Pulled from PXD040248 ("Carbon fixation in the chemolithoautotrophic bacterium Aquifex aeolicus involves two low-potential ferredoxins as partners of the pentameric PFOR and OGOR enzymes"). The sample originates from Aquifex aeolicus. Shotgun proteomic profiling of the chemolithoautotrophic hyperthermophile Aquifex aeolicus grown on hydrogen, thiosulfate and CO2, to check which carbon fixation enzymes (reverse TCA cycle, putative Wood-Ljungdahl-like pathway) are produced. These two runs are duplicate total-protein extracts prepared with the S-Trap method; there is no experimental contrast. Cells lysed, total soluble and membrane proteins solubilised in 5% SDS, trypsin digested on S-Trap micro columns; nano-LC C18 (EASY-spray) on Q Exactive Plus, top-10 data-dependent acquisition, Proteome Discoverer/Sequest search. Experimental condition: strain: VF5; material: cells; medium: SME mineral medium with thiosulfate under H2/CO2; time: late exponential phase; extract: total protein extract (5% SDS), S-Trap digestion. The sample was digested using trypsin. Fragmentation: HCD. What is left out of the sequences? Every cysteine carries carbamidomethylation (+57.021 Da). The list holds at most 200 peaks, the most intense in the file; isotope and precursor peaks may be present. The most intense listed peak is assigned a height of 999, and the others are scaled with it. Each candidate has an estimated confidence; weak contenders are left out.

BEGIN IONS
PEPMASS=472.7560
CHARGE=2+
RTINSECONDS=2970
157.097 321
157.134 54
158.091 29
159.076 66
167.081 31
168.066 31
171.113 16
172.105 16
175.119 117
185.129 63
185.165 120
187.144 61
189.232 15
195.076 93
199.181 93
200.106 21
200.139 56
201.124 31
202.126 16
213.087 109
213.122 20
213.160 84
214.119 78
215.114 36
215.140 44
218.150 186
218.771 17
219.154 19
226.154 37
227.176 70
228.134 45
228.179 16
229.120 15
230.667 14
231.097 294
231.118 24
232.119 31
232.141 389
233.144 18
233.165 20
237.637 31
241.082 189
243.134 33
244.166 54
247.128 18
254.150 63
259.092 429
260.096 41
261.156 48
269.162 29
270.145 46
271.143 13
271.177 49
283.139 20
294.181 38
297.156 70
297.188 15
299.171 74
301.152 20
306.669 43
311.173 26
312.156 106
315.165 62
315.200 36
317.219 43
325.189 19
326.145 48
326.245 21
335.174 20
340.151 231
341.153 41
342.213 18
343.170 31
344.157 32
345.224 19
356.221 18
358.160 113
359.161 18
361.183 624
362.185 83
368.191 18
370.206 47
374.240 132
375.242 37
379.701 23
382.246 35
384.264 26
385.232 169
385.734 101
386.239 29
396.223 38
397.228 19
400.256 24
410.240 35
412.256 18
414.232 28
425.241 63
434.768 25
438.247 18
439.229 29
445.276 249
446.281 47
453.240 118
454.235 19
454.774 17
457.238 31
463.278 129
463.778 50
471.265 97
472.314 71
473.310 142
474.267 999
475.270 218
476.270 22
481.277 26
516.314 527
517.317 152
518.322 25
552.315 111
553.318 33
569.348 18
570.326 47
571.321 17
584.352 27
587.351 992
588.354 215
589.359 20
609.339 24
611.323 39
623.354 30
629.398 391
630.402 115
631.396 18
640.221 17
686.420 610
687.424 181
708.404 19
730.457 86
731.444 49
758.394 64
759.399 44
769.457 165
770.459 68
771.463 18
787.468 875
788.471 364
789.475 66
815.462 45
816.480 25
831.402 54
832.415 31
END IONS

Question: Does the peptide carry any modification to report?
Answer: None to report.

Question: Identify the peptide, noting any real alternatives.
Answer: EEVLIEGR
How sure: very strong, 99%
Could also be: none

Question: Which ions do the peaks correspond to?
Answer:
ion	m/z
y1-NH3+	158.091
y1+	175.119
int(VL-CO)	185.165
int(LI-CO)	199.181
int(EV-CO)	201.124
int(VL)	213.160
y2-NH3+	215.114
int(IE-CO)	215.140
int(LI)	227.176
int(LI) isotope	228.179
int(EV)	229.120
a2+	231.097
y2+	232.141
y2+ isotope	233.144
y4++	237.637
b2-H2O+	241.082
int(IE)	243.134
b2+	259.092
b2+ isotope	260.096
y5++	294.181
int(VLI)	326.245
b3-H2O+	340.151
b3-H2O+ isotope	341.153
y3-H2O+	343.170
y3-NH3+	344.157
int(LIE)	356.221
b3+	358.160
b3+ isotope	359.161
y3+	361.183
y3+ isotope	362.185
y4-NH3+	457.238
y5-NH3+	570.326
y5+	587.351
y5+ isotope	588.354
y5+ 2nd isotope	589.359
y6+	686.420
y6+ isotope	687.424
y7+	815.462
Probable second peptide in the scan: GVGTIAAGVAK (2+), giving b2+ 157.097, b3+ 214.119, y2+ 218.150, b4+ 315.165, y3+ 317.219, y4+ 374.240, y5+ 445.276, y6+ 516.314, y7+ 629.398, y9+ 787.468